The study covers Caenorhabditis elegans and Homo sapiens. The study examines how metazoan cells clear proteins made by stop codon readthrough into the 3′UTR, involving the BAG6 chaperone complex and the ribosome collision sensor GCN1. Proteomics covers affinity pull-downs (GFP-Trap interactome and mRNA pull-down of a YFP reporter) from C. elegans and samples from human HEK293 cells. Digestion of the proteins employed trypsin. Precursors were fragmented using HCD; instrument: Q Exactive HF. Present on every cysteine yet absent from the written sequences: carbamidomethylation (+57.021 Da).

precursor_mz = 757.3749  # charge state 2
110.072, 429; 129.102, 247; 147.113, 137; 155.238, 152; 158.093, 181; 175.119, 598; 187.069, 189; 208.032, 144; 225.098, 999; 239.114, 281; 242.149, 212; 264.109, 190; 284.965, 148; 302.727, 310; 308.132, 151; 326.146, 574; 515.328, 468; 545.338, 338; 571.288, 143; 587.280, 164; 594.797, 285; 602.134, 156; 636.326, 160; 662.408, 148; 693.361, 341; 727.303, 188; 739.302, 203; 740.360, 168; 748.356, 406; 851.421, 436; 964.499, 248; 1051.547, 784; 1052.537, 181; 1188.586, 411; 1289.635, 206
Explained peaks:
225.098,b_2
1051.547,y_10
175.119,y_1
326.146,b_3
851.421,y_8
110.072,H immonium
1188.586,y_11
748.356,parent-18^2
594.797,y_11^2
239.114,internal-HT
964.499,y_9
1289.635,y_12
158.093,y_1-17
636.326,y_12-18^2
308.132,b_3-18
Proposed sequence: SHTHSITSASTQTR
Certainty: highly likely
Mass error: +4.7 ppm
Share of listed intensity explained: 59%
Protein match: Multidrug resistance-associated protein 1 (mrp-4, G5EFP3)
Protein's organism: Caenorhabditis elegans
Observed mass: 1512.735 Da